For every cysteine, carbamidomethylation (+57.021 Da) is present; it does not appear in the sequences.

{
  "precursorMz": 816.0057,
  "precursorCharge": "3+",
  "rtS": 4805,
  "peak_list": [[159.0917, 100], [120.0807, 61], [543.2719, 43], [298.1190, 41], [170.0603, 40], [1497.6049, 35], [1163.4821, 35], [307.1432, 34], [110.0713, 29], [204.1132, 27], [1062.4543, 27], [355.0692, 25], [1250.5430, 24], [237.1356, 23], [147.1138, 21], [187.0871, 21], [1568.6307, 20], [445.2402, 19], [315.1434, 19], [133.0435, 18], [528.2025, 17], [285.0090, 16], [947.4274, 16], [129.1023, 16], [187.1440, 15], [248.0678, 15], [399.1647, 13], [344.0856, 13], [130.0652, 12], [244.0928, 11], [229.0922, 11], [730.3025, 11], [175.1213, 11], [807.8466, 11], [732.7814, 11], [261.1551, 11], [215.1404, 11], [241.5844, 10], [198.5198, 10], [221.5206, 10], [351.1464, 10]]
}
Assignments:
- immonium H, 110.0713
- immonium F, 120.0807
- y(1)-H2O, 129.1023
- immonium C(cam), 133.0435
- y(1), 147.1138
- immonium W, 159.0917
- NN internal, 229.0922
- HV internal, 237.1356
- b(2)-NH3, 298.1190
- y(2), 307.1432
- b(2), 315.1434
- y(4), 543.2719
- y(7), 947.4274
- y(8), 1062.4543
- y(9), 1163.4821
- y(10), 1250.5430
- y(12), 1497.6049
- y(13), 1568.6307
Putative peptide: WQSNNTFASCSTDMCIHVCK 99%
Calculated monoisotopic mass: 2444.9970 Da | Mass error: -0.7 ppm | Share of listed intensity explained: 62% | Cleavages seen: 10 of 19 | Protein match: F-box-like/WD repeat-containing protein TBL1XR1 (Tbl1xr1, Q8BHJ5) | Observed mass: 2444.995 Da

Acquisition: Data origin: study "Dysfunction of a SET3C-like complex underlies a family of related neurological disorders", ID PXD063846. Organism: Mus musculus. Conditions of this sample: strain: Flp-In T-REx 293; material: cells; genotype: TBLR1 knockout; treatment: bait: wild-type TBLR1-mCherry. Protein cleavage by trypsin. Fragmentation was carried out by HCD.